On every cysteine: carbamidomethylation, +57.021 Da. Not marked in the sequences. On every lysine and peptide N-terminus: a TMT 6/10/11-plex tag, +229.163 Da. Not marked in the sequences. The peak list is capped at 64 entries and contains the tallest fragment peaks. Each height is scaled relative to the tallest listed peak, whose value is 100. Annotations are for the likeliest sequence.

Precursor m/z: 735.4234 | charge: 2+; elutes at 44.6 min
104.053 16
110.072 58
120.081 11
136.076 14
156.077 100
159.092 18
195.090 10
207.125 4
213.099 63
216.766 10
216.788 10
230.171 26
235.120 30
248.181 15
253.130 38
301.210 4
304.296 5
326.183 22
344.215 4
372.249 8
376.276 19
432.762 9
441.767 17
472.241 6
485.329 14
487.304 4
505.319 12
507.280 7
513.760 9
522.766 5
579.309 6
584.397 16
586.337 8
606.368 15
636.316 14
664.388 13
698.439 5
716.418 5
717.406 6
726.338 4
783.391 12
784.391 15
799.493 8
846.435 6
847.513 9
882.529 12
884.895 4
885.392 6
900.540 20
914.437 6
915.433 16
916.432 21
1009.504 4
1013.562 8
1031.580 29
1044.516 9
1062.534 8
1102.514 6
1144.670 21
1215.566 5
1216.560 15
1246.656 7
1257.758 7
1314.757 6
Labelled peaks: 156.077: y1 +H | 213.099: y2 +G | 326.183: y3 +I | 301.210: b1 +A | 372.249: b2 +A | 485.329: b3 +L | 584.397: b4 +V | 698.439: b6 +GG | 799.493: b7 +T | 900.540: b8 +T | 1031.580: b9 +M | 1144.670: b10 +I | 1257.758: b11 +I | 1314.757: b12 +G | 195.090: y2-H2O | 882.529: b8-H2O | 1013.562: b9-H2O | 104.053: Imm-M | 110.072: Imm-H | 230.171: tag ion
First choice: AALVGGTTMIIGH (0.99)
PTMs: only the fixed ones | Chemical formula: C62[13C]4H113N16[15N]O18S | Calculated mass: 1468.8275 Da | Mass error: +3.2 ppm | Explained intensity: 49% | Bond coverage: 11 of 12 | Protein: Dihydropyrimidinase-related protein 5 (Dpysl5, Q9JHU0) | Residues: 88-100 | Organism: Rattus norvegicus | Stretches of unproven order: none

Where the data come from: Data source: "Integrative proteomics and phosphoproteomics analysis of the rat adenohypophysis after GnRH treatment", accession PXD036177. The origin of the sample is Rattus norvegicus. Sample conditions: material: adenohypophysis; multiplexed conditions: negative control and GnRH (gonadorelin) treated. The proteins underwent trypsin digestion. MS2 spectra: HCD, acquired on Q Exactive HF.